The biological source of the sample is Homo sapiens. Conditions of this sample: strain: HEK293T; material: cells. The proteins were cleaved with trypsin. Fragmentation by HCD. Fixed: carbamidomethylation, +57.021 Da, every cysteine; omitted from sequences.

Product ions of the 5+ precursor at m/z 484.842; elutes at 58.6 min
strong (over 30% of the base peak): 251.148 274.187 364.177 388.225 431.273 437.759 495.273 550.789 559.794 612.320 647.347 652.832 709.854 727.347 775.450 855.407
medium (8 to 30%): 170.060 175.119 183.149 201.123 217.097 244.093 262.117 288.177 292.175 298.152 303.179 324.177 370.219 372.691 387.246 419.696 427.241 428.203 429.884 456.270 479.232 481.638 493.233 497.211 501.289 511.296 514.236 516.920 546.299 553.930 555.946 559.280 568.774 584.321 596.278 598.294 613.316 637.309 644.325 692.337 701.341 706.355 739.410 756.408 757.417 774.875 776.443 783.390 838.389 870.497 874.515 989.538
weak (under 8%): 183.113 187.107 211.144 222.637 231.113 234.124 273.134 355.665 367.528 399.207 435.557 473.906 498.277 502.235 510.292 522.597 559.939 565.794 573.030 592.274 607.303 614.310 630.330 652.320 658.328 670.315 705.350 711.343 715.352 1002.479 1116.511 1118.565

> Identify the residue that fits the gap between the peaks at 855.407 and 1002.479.
gap=147.072; residue=phenylalanine (F); residue mass=147.068

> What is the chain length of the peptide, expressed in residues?
Residue count: 21.

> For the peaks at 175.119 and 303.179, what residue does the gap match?
The gap equals 128.060 and corresponds to glutamine (Q), which has a residue mass of 128.059.

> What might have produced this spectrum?
GGVRGGQDQFNWEDVKTDKQR
Confidence in the match: 99%

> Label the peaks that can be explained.
495.273 = y8^2, 647.347 = y5, 652.832 = y10^2, 559.794 = y9^2, 437.759 = y7^2, 709.854 = y11^2, 612.320 = b7, 727.347 = b8, 550.789 = y9-H2O^2, 855.407 = b9, 364.177 = b8^2, 388.225 = y6^2, 431.273 = y3, 783.390 = y12^2, 701.341 = y11-NH3^2, 244.093 = internal QD, 370.219 = b4, 546.299 = y4, 262.117 = internal FN, 175.119 = y1, 644.325 = y10-NH3^2, 428.203 = b9^2, 989.538 = y8, 303.179 = y2, 774.875 = y12-NH3^2, 292.175 = y7^3, 419.696 = b9-NH3^2, 298.152 = b7-NH3^2, 324.177 = y5^2, 427.241 = b5, 874.515 = y7, 1116.511 = b11, 522.597 = y12^3, 355.665 = b8-NH3^2, 435.557 = y10^3, 234.124 = b6-NH3^2, 399.207 = internal RGGQ, 1002.479 = b10

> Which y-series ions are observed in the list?
y1, y2, y3, y4, y5, y6, y7, y8, y9, y10, y11 and y12.

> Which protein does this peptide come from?
Multiple myeloma tumor-associated protein 2 (MMTAG2, Q9BU76), residues 7 to 27.